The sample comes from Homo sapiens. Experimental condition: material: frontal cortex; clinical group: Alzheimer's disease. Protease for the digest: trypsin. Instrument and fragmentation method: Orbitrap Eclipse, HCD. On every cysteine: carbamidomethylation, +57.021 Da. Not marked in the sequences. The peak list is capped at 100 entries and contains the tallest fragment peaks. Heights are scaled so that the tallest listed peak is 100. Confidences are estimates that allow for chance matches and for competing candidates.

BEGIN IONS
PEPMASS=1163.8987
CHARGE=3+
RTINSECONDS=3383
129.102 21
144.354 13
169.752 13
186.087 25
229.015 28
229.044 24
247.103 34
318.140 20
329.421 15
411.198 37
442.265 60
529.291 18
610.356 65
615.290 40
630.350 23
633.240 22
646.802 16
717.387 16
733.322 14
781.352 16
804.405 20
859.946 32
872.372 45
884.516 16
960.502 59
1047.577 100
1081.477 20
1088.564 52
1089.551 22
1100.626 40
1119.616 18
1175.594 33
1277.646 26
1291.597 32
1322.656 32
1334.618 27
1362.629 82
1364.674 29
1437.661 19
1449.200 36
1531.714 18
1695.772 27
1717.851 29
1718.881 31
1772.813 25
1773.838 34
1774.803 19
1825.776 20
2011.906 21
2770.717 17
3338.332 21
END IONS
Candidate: DSAQGRPCPPPQAPANQPEGASSAAPGSPVPAPPTK
Reliability: possible
Assigned peaks: 129.102 y1-18, 411.198 int PANQ, 442.265 y4, 610.356 y6, 615.290 b6, 872.372 b8, 1047.577 y11, 1100.626 y12-18, 1291.597 b12, 1362.629 b13, 1717.851 y19, 1772.813 b17
Likely interfering peptide: KVSDVTSSGVQSFDEEEGEANN, 2+, precursor 1164.51. Ions: 247.103 y2, 318.140 y3, 630.350 b6, 804.405 b8, 960.502 b10, 1088.564 b11, 1175.594 b12, 1322.656 b13, 1695.772 b16